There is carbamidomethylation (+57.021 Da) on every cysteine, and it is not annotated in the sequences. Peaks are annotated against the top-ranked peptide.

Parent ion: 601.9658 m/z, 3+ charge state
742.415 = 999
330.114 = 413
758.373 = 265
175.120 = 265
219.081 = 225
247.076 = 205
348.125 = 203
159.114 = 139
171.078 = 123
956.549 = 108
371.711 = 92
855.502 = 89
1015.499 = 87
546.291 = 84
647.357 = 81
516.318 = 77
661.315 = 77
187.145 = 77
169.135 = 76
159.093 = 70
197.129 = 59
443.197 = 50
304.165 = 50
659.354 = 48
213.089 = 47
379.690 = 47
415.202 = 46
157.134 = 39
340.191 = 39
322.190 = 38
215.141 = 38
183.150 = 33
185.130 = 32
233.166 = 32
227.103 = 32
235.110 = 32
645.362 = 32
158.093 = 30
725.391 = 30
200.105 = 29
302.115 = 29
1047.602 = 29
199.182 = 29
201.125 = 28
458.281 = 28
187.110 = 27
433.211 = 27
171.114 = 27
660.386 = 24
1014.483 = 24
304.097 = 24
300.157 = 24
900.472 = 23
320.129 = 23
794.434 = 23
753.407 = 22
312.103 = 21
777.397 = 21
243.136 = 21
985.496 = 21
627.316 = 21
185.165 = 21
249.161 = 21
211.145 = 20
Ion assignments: 158.093: y(1)-NH3 | 175.120: y(1) | 200.105: b(3) | 304.165: y(2) | 379.690: y(6)^2 | 415.202: y(3)-H2O | 433.211: y(3) | 546.291: y(4) | 661.315: y(5) | 758.373: y(6) | 985.496: y(8)
Interpretation: AAGLEFTENLPDIEER
How sure: 0.99
Calculated mass: 1802.8687 Da; Bonds covered: 8 of 15; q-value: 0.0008; Observed mass: 1802.876 Da

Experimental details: Derived from Bombyx mori. Conditions of this sample: material: whole animal; time: egg, freshly laid (white); stage: egg. The sample was digested using trypsin. Peptides were fragmented with HCD and the spectra were recorded on Orbitrap Exploris 480.